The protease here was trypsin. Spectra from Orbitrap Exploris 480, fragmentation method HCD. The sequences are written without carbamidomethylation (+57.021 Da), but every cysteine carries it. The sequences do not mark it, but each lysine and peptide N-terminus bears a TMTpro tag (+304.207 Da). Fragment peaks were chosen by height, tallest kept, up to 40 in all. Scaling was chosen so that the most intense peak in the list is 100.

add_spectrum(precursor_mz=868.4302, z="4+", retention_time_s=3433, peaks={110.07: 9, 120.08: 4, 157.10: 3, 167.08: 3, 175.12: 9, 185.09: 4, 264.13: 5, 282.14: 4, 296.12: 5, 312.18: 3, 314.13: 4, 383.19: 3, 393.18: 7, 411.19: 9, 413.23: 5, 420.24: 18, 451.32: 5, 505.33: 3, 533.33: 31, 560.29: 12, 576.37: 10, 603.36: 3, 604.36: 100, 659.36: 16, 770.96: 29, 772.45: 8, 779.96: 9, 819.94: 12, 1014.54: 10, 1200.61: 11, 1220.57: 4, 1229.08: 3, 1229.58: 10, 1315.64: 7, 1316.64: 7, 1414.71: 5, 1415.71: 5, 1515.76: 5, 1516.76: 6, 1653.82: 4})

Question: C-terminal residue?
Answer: That is arginine (R).

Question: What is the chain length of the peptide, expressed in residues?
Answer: Peptide length = 28 residues.

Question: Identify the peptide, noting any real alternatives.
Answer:
  DLAPPSEPSESFQEHTVDGENQIVFTHR (confidence 90%)

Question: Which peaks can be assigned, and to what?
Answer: 110.07 immonium H, 120.08 immonium F, 157.10 int PS-CO, 167.08 int PS-H2O, 175.12 y1+, 185.09 int PS, 264.13 int PPS-H2O, 282.14 int PPS, 296.12 int PSE-H2O, 312.18 y2+, 314.13 int PSE, 411.19 int PPSE, 413.23 y3+, 420.24 b1+, 505.33 a2+, 533.33 b2+, 560.29 y4+, 576.37 a3+, 604.36 b3+, 659.36 y5+, 772.45 y6+, 1014.54 b7+, 1200.61 y10+, 1220.57 b20-NH3++, 1229.08 b20++, 1315.64 y11+, 1316.64 y11+ M+1, 1414.71 b11+, 1415.71 b11+ M+1, 1515.76 y13+, 1516.76 y13+ M+1

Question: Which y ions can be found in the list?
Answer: y1, y2, y3, y4, y5, y6, y10, y11 and y13.